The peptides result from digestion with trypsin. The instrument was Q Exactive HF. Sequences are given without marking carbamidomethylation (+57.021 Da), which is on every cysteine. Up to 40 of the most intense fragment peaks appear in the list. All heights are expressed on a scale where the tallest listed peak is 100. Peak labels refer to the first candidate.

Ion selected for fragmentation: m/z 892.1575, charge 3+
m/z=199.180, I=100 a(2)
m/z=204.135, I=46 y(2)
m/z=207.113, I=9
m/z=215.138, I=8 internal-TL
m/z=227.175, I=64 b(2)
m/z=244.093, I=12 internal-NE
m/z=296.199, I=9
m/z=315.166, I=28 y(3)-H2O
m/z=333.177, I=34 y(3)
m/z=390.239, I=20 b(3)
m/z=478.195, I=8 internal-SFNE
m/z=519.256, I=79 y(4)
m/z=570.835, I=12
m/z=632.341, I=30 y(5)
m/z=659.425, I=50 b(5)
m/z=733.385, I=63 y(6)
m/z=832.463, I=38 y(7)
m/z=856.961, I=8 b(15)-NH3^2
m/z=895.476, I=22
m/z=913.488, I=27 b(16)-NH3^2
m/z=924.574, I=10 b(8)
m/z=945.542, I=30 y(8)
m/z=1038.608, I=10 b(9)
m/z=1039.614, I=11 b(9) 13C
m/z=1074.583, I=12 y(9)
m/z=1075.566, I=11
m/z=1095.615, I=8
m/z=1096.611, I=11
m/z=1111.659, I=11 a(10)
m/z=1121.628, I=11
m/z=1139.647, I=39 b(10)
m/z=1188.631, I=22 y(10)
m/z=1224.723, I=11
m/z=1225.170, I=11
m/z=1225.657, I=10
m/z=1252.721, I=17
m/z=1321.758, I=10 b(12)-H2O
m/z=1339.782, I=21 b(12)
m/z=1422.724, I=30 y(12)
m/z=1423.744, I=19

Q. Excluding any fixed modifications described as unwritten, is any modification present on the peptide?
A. No, there is none to report.

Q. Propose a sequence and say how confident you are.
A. {"ILYIRPPANTLSFNELVTLWEGK": "99%"}

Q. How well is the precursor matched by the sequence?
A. From the calculated m/z, 892.1583, an error of -0.9 ppm follows.

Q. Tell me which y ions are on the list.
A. y2, y3, y4, y5, y6, y7, y8, y9, y10 and y12.

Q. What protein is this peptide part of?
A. NmrA-like domain-containing protein (C6TET4), residues 213 to 235 (shared; other genes: 2).